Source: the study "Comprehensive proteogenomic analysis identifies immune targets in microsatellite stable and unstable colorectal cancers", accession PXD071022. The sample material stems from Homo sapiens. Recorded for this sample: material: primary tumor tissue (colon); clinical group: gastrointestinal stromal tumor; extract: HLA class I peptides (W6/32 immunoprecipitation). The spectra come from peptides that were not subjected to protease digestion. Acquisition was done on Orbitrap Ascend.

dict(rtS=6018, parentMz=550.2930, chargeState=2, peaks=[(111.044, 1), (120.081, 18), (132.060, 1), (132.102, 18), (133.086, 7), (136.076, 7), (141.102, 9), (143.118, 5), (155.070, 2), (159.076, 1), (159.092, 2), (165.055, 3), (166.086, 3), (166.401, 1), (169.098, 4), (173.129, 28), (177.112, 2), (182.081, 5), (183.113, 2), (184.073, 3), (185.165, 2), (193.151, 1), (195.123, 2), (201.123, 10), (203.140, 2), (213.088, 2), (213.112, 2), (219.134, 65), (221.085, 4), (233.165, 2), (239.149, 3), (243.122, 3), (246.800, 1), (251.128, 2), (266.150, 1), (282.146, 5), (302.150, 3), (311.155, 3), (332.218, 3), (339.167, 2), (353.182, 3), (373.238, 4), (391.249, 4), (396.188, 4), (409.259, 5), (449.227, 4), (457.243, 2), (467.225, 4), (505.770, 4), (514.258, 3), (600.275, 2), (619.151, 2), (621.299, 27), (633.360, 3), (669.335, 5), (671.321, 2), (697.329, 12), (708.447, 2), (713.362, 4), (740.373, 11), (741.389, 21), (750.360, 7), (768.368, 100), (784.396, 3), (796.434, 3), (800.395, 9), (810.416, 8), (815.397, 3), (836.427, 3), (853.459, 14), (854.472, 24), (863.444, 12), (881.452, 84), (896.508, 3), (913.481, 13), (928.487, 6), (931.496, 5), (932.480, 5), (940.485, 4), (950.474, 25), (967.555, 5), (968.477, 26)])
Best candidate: APPSGGPGFLSI
Match probability: 0.99
Calculated monoisotopic mass: 1098.5710 Da
Precursor mass error: +0.4 ppm
Explained intensity: 66%
Cleavages seen: 8 of 11
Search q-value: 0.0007
Neutral mass: 1098.571 Da
Peak identities: 132.102 [y1], 219.134 [y2], 332.218 [y3], 633.360 [y6], 931.496 [y10], 169.098 [b2], 266.150 [b3], 353.182 [b4], 467.225 [b6], 621.299 [b8], 768.368 [b9], 881.452 [b10], 968.477 [b11], 201.123 [y2-H2O], 913.481 [y10-H2O], 750.360 [b9-H2O], 863.444 [b10-H2O], 950.474 [b11-H2O], 141.102 [a2], 740.373 [a9], 853.459 [a10], 940.485 [a11], 282.146 [internal PPS], 302.150 [internal PGF], 339.167 [internal PPSG], 396.188 [internal PPSGG], 120.081 [imm. F]